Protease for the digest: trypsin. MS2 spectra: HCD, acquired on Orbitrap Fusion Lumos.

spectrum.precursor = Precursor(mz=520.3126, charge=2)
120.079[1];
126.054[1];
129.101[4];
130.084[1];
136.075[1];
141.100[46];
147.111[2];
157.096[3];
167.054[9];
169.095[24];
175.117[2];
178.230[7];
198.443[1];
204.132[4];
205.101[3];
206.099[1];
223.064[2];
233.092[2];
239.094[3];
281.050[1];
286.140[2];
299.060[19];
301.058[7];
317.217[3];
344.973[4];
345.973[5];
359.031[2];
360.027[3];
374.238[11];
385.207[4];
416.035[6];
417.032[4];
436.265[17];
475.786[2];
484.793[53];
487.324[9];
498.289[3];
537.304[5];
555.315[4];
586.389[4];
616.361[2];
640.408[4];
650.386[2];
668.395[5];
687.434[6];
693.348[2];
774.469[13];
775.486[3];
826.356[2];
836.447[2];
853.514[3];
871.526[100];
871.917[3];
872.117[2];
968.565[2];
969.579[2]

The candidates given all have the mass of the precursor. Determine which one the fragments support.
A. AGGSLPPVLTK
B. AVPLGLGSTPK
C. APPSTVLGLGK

Select C (APPSTVLGLGK).

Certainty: 99%
Assignments: 129.101 y1-H2O, 130.084 y1-NH3, 141.100 a2, 147.111 y1, 169.095 b2, 204.132 y2, 286.140 int PST, 317.217 y3, 374.238 y4, 385.207 int PSTV, 436.265 y9^2, 475.786 y10-H2O^2, 484.793 y10^2, 487.324 y5, 498.289 int PSTVL, 555.315 int PSTVLG, 586.389 y6, 687.434 y7, 774.469 y8, 853.514 y9-H2O, 871.526 y9, 968.565 y10